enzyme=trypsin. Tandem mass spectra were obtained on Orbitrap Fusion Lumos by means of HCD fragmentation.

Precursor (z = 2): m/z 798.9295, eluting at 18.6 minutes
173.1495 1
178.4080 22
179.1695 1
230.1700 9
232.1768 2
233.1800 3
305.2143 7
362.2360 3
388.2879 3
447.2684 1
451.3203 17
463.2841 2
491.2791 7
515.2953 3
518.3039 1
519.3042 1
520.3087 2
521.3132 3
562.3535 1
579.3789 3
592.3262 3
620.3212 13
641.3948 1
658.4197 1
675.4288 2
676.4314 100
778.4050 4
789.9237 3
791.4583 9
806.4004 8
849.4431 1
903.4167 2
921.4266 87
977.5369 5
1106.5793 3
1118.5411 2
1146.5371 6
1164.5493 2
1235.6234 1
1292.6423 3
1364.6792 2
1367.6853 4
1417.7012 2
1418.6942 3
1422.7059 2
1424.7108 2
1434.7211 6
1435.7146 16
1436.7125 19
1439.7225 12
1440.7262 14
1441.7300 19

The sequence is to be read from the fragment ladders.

With a charge of 2+, the precursor at m/z 798.9295 amounts to 1595.844 Da as a neutral molecule.

y ions in order from the C-terminus, measured from water plus a proton (19.018):
y1 451.3203: +432.3025 = K(+304.21)
y2 579.3789: +128.0586 = Q
y3 676.4314: +97.0525 = P
y4 791.4583: +115.0269 = D
y5 977.5369: +186.0786 = W
y6 1106.5793: +129.0424 = E
y7 1235.6234: +129.0441 = E
From the last y ion to the whole peptide (MH+): 361.23 = G with the terminal +304.21

With a proton (1.007) as the starting point, the b ladder from the N-terminus reads:
b1 362.2360: +361.2287 = G with the terminal +304.21
b2 491.2791: +129.0431 = E
b3 620.3212: +129.0421 = E
b4 806.4004: +186.0792 = W
b5 921.4266: +115.0262 = D
b7 1146.5371: +225.1105 = possibly P + Q
Subtract the last b ion from the whole peptide (MH+, less water): 432.30 = K(+304.21)

The peptide matched here is (+304.21)-GEEWDPQK(+304.21); its mass is calculated as 1595.844 Da.

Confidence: 0.99
Matched peaks:
676.4314  y3+
921.4266  b5+
451.3203  y1+
620.3212  b3+
791.4583  y4+
806.4004  b4+
305.2143  whole tag
491.2791  b2+
1146.5371  b7+
977.5369  y5+
778.4050  a4+
789.9237  parent-H2O++
362.2360  b1+
579.3789  y2+
592.3262  a3+
1106.5793  y6+
903.4167  b5-H2O+
463.2841  a2+
1118.5411  a7+
562.3535  y2-NH3+
1235.6234  y7+
658.4197  y3-H2O+